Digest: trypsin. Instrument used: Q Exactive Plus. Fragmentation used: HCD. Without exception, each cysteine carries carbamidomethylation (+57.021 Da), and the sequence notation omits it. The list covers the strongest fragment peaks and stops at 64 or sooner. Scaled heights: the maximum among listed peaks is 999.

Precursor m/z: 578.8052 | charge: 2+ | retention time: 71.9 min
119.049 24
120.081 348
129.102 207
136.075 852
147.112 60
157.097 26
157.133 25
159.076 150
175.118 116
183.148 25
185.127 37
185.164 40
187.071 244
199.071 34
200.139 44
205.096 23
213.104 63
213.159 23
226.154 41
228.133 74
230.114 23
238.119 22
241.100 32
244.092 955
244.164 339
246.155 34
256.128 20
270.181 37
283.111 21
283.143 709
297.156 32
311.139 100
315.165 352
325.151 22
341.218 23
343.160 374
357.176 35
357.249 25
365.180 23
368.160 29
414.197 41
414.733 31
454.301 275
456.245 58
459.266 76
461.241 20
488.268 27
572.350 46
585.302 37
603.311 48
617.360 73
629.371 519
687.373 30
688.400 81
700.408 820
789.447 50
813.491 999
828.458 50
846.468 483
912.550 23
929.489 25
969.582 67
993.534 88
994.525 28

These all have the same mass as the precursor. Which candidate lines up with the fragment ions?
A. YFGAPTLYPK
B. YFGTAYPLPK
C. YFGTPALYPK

B.

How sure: confident, 99%
Peak annotations: 136.08 -> imm Y | 283.14 -> a2 | 846.47 -> y8 | 120.08 -> imm F | 244.16 -> y2 | 454.30 -> y4 | 129.10 -> y1-18 | 311.14 -> b2 | 993.53 -> y9 | 688.40 -> y6 | 617.36 -> y5 | 147.11 -> y1 | 789.45 -> y7 | 828.46 -> y8-18 | 226.15 -> y2-18 | 414.73 -> y8-18^2 | 368.16 -> b3 | 488.27 -> y9-18^2 | 357.25 -> y3 | 230.11 -> internal GTA
Probable second peptide in the scan: DAGVIAGLNVAR (2+, m/z 578.33): 175.12 -> y1 | 187.07 -> b2 | 244.09 -> b3 | 246.16 -> y2 | 343.16 -> b4 | 456.25 -> b5 | 459.27 -> y4 | 572.35 -> y5 | 629.37 -> y6 | 700.41 -> y7 | 813.49 -> y8 | 969.58 -> y10